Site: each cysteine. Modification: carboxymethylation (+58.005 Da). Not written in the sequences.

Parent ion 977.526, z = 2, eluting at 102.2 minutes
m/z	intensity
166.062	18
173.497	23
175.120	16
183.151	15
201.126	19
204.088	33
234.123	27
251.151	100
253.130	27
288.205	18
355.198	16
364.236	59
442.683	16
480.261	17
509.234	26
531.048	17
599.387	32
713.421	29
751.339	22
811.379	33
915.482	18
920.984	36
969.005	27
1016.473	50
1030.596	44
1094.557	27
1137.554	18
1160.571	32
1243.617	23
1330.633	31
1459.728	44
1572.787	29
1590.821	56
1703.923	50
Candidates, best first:
1) IHLMNSDIGLFNPELLK | 0.99
Calculated monoisotopic mass: 1953.0394 Da; Matched intensity: 44%; Organism: Sus scrofa
Assigned peaks: 251.15: b2; 364.24: b3; 713.42: y6; 811.38: b7; 920.98: y16 2+; 969.01: p-NH3 2+; 1030.60: y9; 1094.56: b10; 1590.82: y14; 1703.92: y15

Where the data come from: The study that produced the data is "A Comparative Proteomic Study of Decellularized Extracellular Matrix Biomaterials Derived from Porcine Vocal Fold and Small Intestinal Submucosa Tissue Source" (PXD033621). Sample origin: Sus scrofa. Recorded for this sample: material: vocal fold; treatment: decellularized. Digestion was done with trypsin. These spectra were measured on Orbitrap Fusion.